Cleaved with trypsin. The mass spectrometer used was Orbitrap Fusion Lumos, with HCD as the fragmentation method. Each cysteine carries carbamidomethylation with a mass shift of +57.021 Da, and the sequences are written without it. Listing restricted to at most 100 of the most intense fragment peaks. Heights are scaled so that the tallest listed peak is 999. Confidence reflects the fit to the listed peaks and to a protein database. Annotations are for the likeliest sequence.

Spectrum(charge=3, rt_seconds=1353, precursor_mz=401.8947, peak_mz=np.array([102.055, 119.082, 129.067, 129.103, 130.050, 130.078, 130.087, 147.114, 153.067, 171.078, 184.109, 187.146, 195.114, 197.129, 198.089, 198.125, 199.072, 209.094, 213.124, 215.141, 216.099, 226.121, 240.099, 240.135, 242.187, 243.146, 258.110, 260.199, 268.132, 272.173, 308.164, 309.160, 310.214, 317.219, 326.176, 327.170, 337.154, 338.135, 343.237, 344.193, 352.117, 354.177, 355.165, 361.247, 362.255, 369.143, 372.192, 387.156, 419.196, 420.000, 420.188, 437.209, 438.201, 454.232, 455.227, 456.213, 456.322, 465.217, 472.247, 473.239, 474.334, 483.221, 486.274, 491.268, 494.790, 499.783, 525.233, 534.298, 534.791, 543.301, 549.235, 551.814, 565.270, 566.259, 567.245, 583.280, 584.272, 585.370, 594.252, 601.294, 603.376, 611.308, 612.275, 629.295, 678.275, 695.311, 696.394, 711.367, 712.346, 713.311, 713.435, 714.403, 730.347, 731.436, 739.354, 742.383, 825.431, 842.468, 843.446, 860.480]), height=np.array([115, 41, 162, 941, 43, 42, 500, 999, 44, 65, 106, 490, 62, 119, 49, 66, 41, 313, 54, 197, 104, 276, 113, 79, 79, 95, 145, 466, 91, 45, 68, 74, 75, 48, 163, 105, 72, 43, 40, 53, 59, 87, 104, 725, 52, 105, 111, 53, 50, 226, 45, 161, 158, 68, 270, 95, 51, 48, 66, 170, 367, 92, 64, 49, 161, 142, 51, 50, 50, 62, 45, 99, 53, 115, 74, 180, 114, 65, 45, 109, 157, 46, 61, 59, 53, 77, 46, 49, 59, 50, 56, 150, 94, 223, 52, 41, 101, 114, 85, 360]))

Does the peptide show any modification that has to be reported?
No, nothing to report.

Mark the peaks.
147.114	y1 +K
260.199	y2 +I
361.247	y3 +T
474.334	y4 +I
603.376	y5 +E
731.436	y6 +Q
860.480	y7 +E
494.790	y8^2+ +K
551.814	y9^2+ +N
216.099	b2 +TN
344.193	b3 +K
473.239	b4 +E
601.294	b5 +Q
730.347	b6 +E
129.103	y1-H2O
130.087	y1-NH3
242.187	y2-H2O
343.237	y3-H2O
456.322	y4-H2O
585.370	y5-H2O
714.403	y6-NH3
842.468	y7-H2O
843.446	y7-NH3
486.274	y8-NH3^2+
543.301	y9-NH3^2+
198.089	b2-H2O
199.072	b2-NH3
327.170	b3-NH3
455.227	b4-H2O
456.213	b4-NH3
584.272	b5-NH3
713.311	b6-NH3
187.146	IT-CO internal
197.129	IT-H2O internal
215.141	IT internal
240.099	EQ-H2O internal
243.146	NK internal
258.110	EQ internal
369.143	EQE-H2O internal
372.192	NKE internal
387.156	EQE internal
472.247	QEIT internal
102.055	immonium E

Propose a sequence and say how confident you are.
TNKEQEITIK [0.99]